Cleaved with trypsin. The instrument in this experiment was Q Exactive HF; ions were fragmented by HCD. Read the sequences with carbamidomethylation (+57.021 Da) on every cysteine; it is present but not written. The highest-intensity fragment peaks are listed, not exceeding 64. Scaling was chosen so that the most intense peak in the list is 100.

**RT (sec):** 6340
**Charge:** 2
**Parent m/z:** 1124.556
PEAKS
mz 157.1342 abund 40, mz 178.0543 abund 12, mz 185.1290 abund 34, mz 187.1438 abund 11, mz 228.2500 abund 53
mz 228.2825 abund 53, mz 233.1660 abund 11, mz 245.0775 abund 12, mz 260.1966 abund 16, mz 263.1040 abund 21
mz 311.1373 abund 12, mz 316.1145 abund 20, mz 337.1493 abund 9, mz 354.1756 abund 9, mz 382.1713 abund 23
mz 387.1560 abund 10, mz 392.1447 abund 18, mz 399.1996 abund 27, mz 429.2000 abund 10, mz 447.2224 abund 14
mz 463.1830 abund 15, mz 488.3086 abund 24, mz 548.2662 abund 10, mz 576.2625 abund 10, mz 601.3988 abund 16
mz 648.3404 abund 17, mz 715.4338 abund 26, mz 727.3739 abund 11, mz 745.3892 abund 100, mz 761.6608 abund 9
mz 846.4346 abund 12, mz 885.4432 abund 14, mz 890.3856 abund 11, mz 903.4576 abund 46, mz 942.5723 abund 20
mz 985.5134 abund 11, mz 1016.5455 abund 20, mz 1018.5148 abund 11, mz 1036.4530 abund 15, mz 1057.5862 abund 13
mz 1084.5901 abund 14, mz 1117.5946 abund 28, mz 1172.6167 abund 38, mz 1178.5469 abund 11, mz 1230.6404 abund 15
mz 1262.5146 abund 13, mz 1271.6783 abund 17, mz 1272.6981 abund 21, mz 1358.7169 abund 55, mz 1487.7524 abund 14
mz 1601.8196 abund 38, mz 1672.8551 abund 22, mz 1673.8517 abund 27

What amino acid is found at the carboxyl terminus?
It is lysine (K).

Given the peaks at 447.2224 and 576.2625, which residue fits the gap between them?
The step is 129.0401; glutamate (E) has residue mass 129.0426 and matches it.

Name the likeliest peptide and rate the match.
1. ALFDEANESVDDNLNLDIIK (confident)

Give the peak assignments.
260.1966 = y2, 488.3086 = y4, 601.3988 = y5, 715.4338 = y6, 942.5723 = y8, 1057.5862 = y9, 1172.6167 = y10, 1271.6783 = y11, 1358.7169 = y12, 1487.7524 = y13, 1601.8196 = y14, 1672.8551 = y15, 185.1290 = b2, 447.2224 = b4, 576.2625 = b5, 890.3856 = b8, 157.1342 = a2, 316.1145 = DEA internal, 392.1447 = FDE internal, 463.1830 = FDEA internal, 1673.8517 = y15 13C

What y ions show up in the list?
y2, y4, y5, y6, y8, y9, y10, y11, y12, y13, y14 and y15.

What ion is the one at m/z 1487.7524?
m/z 1487.7524 corresponds to y13, i.e. the last 13 residues (ESVDDNLNLDIIK), charge 1+.

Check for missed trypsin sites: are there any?
Count: 0.

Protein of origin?
Phosphate-regulating neutral endopeptidase-like (LOC112462454, A0A6J1QSS5, Temnothorax curvispinosus), residues 548 to 567 (shared; other genes: 1).